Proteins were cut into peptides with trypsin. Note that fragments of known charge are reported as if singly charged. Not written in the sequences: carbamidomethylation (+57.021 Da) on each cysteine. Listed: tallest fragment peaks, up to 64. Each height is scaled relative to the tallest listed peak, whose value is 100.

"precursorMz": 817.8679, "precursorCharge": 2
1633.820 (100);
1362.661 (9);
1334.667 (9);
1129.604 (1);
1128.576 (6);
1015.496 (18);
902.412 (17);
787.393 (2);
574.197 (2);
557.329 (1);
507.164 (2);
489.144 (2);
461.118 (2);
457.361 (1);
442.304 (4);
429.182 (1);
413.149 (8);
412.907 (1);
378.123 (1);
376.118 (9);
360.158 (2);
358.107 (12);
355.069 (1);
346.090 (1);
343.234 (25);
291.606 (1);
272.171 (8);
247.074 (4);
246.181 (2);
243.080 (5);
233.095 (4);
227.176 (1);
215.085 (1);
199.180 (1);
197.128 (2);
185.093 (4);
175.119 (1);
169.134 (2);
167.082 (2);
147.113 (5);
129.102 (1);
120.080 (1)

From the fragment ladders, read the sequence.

For the precursor at m/z 817.8679 in charge state 2+, the neutral mass is 1633.721 Da.

Take water plus a proton (19.018) as the start and read the y series from the C-terminus:
y1 147.113: +128.095 = K
y2 246.181: +99.068 = V
y3 343.234: +97.053 = P
y4 442.304: +99.070 = V
y5 557.329: +115.025 = D
y7 787.393: +230.064 = maybe D + D
y8 902.412: +115.019 = D
y9 1015.496: +113.084 = L/I
y10 1128.576: +113.080 = L/I
From the final y ion to the whole peptide (MH+): 506.15 = residues not identified by this step

In the b series, reading runs from the N-terminus and begins at a proton (1.007):
b 376.118: +375.111 = residues not identified by this step
b 507.164: +131.046 = M

These singly charged ions give only part of the sequence: <375.111>MLLD<230.064>DVPVK. Any L could be I.

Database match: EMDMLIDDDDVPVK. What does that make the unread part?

EMD weighs 375.110, for the gap of 375.111.
DD weighs 230.054, for the gap of 230.064.
The whole peptide comes to 1633.722 Da, against 1633.721 measured.

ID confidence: almost certain, 99%
Peak labels:
147.11 → y1
246.18 → y2
343.23 → y3
442.30 → y4
557.33 → y5
787.39 → y7
902.41 → y8
1015.50 → y9
1128.58 → y10
376.12 → b3
507.16 → b4
129.10 → y1-H2O
243.08 → b2-H2O
358.11 → b3-H2O
489.14 → b4-H2O
233.10 → a2
346.09 → internal DDD
360.16 → internal DML
461.12 → internal DDDD